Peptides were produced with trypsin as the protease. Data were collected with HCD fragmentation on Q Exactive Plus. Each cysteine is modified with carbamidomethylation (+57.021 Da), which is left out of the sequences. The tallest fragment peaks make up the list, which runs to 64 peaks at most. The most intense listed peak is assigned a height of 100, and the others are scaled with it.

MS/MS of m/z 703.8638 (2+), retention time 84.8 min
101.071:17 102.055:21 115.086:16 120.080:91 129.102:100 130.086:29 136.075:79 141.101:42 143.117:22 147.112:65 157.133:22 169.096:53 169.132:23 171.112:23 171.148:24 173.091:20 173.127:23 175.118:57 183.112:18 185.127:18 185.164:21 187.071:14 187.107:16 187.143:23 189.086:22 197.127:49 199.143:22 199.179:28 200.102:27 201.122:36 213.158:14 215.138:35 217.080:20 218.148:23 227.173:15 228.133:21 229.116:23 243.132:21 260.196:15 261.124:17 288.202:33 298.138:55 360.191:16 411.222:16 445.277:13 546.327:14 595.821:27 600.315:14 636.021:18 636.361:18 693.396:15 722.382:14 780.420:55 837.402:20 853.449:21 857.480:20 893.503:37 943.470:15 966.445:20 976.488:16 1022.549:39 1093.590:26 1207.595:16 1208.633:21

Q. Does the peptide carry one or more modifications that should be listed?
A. The answer is no.

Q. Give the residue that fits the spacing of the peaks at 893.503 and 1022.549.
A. The difference is 129.046, which corresponds to glutamate (E), residue mass 129.043.

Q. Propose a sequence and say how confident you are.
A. {"DTPAELSFTQVAK": "99%"}

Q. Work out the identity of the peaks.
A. 147.112 (y(1)), 218.148 (y(2)), 445.277 (y(4)), 546.327 (y(5)), 693.396 (y(6)), 780.420 (y(7)), 893.503 (y(8)), 1022.549 (y(9)), 1093.590 (y(10)), 595.821 (y(11)(2+)), 217.080 (b(2)), 129.102 (y(1)-18), 130.086 (y(1)-17), 201.122 (y(2)-17), 189.086 (a(2)), 298.138 (PAE internal), 411.222 (PAEL internal), 101.071 (immonium Q), 102.055 (immonium E), 120.080 (immonium F)

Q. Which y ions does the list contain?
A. y1, y2, y4, y5, y6, y7, y8, y9, y10 and y11.